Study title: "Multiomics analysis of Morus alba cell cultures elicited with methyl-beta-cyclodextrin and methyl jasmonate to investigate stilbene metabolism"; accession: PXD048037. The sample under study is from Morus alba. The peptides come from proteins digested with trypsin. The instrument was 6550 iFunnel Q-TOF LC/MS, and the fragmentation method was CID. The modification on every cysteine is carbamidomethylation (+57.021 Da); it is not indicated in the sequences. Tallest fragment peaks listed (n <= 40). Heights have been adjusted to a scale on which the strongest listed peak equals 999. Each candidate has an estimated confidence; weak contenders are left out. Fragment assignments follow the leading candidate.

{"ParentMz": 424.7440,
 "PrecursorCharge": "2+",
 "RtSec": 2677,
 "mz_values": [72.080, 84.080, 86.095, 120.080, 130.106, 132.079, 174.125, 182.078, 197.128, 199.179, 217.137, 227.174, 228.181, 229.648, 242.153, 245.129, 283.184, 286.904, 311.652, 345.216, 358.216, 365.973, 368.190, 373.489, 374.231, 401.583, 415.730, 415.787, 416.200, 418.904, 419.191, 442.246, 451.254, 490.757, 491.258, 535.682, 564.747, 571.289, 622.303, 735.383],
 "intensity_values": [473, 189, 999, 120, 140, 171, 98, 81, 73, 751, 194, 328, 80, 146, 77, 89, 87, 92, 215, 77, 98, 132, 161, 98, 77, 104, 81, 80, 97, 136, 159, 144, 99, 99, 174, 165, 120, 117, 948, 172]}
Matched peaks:
imm(K-NH3)	84.080
imm(L/I)	86.095
a2	199.179
internal LM-CO	217.137
b2	227.174
internal LM	245.129
y5++	311.652
b3	358.216
y6++	368.190
p-H2O++	415.730
y4	491.258
y5	622.303
y6	735.383
Ranked matches:
- LLMAICK, more likely than not, 75%
Neutral mass: 847.473 Da